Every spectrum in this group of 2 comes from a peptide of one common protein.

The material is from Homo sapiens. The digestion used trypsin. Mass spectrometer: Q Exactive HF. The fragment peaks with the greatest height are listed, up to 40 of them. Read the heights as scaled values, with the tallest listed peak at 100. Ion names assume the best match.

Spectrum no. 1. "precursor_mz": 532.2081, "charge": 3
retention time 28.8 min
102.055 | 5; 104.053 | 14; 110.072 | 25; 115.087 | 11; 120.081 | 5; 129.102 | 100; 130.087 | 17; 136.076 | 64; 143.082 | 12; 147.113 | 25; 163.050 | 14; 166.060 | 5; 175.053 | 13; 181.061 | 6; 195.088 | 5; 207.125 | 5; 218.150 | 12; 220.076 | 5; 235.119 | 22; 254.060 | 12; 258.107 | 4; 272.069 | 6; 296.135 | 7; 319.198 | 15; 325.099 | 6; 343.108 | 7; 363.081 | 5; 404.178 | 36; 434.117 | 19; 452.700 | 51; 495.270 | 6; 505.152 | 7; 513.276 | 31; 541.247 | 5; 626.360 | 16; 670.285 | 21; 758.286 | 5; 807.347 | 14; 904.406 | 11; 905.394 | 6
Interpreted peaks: 102.055 E immonium; 110.072 H immonium; 115.087 int AA-CO; 129.102 y1-H2O; 130.087 y1-NH3; 136.076 Y immonium; 143.082 int AA; 147.113 y1; 175.053 a1; 207.125 int PH-CO; 218.150 y2; 235.119 int PH; 258.107 int AAD; 363.081 b2; 404.178 y6^2; 434.117 b3; 452.700 y7^2; 505.152 b4; 541.247 y4; 670.285 y5; 807.347 y6; 904.406 y7
ID: (ac)-C(cam)C(cam)AAADPHEC(cam)YAK
Reliability: 0.90

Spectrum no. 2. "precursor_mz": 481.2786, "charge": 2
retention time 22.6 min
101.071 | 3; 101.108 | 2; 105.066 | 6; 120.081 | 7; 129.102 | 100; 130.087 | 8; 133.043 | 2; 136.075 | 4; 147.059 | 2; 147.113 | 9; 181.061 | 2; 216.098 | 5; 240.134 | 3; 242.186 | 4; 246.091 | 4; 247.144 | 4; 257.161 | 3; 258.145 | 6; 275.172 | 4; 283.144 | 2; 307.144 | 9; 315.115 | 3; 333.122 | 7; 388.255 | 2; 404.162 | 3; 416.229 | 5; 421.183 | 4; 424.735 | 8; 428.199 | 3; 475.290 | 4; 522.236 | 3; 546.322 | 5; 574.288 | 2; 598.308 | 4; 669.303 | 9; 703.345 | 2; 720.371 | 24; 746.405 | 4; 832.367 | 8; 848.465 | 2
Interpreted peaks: 101.071 Q immonium; 101.108 K immonium; 129.102 y1-H2O; 130.087 y1-NH3; 147.113 y1; 242.186 b2; 257.161 y2-H2O; 258.145 y2-NH3; 275.172 y2; 333.122 int C(pam)AS; 388.255 y3; 416.229 b3; 424.735 y7^2; 475.290 y4; 546.322 y5; 703.345 y6-NH3; 720.371 y6; 848.465 y7
ID: LKC(pam)ASLQK
Reliability: 0.90

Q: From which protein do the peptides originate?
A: Albumin (ALB, P02768).

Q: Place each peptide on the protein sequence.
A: LKCASLQK (222-229), CCAAADPHECYAK (384-396).

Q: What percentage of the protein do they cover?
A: The sequence coverage is 21 of 609 residues, equal to 3%.